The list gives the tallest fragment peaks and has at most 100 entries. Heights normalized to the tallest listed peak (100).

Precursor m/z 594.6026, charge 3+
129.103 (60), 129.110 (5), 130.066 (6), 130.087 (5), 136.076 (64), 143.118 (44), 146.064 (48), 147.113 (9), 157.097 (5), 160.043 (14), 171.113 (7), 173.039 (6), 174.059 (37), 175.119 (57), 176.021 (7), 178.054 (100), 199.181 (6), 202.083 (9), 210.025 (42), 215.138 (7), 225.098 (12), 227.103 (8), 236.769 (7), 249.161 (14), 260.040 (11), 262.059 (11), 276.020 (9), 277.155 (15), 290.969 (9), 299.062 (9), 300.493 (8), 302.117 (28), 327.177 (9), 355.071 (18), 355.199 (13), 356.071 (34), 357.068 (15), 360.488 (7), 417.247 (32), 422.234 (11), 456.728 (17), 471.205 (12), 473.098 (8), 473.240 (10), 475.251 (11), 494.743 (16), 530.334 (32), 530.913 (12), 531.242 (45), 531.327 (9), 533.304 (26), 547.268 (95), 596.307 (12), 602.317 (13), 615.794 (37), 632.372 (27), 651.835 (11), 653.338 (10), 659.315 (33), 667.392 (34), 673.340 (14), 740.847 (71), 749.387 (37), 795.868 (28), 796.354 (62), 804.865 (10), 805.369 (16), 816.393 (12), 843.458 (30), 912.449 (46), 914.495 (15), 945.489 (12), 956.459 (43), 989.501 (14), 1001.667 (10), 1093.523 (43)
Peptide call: (ac)-MQYSHHC(cam)EHLLER
ID confidence: 99%
Competing matches: n/a
Modifications: acetylation on the N-terminus and carbamidomethylation on C7; Mass error: +4.8 ppm; Explained intensity: 45%; Protein: Myoneurin (MYNN, Q9NPC7); Taxon: Homo sapiens
Peak annotations:
immonium Y	136.076
a1+	146.064
b1+	174.059
y1+	175.119
internal SH	225.098
b2+	302.117
y3+	417.247
y4+	530.334
y8++	547.268
y9++	615.794
y10++	659.315
y5+	667.392
y11++	740.847
y12-H2O++	795.868
y12-NH3++	796.354
y12++	804.865
y12++ iso1	805.369
y7+	956.459
y8+	1093.523

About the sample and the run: The sample was obtained from Homo sapiens. Experimental condition: treatment: SP1 motif DNA; method: label-free; reduction/alkylation: DTT and iodoacetamide. Enzymatic digestion was performed using trypsin. Fragmentation | HCD.